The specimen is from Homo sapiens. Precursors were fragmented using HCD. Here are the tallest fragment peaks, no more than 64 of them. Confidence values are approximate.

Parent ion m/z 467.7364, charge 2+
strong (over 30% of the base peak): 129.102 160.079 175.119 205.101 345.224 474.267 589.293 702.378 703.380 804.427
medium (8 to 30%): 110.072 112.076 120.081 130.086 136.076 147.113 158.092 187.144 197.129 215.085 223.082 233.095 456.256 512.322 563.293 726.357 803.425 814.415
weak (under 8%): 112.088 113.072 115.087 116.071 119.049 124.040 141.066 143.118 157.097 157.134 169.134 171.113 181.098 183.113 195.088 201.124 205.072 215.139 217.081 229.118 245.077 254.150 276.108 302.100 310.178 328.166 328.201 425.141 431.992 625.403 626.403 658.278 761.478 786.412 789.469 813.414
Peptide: MTLDEGIR [0.99]
Modifications: none | Monoisotopic mass: 933.4590 Da | Precursor mass error: -0.8 ppm | Share of listed intensity explained: 48% | Bonds covered: 6 of 7 | Species: Homo sapiens | Precursor neutral mass: 933.458 Da | Order not shown by the fragments: G6-I7
Annotation:
175.119,y1 +R
345.224,y3 +GI
474.267,y4 +E
589.293,y5 +D
702.378,y6 +L
803.425,y7 +T
233.095,b2 +MT
158.092,y1-NH3
328.201,y3-NH3
456.256,y4-H2O
215.085,b2-H2O
328.166,b3-H2O
205.101,a2
143.118,internal GI-CO
171.113,internal GI
187.144,internal TL-CO
197.129,internal TL-H2O
201.124,internal LD-CO
215.139,internal TL
217.081,internal DE-CO
229.118,internal LD
245.077,internal DE
302.100,internal DEG
112.088,imm. R-NH3